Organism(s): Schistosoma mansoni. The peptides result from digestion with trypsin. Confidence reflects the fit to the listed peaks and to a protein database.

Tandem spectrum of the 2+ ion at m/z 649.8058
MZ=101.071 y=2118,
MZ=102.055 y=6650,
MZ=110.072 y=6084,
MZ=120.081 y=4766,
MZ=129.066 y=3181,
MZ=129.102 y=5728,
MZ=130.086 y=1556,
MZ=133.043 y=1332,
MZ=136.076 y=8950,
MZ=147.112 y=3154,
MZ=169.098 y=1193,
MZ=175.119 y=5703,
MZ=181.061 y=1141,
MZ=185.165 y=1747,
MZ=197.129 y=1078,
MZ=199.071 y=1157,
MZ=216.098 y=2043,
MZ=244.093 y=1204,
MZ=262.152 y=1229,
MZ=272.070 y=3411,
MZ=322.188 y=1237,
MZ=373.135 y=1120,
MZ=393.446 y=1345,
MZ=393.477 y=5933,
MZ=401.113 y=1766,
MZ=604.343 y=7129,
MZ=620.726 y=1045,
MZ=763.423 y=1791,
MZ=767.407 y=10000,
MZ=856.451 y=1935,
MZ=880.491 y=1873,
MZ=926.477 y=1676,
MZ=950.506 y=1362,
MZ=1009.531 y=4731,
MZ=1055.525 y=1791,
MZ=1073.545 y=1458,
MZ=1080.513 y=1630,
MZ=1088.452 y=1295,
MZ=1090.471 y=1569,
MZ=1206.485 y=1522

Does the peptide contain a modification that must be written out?
Yes, it carries carbamidomethylation on C2.

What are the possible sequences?
EC[Carbamidomethyl]ELYTLQSR
Confidence in the match: 0.99

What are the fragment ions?
101.071 [Q immonium], 102.055 [a1], 133.043 [C(cam) immonium], 136.076 [Y immonium], 175.119 [y1], 216.098 [int(QS)], 262.152 [y2], 272.070 [b2-H2O], 401.113 [b3-H2O], 604.343 [y5], 767.407 [y6], 880.491 [y7], 1009.531 [y8]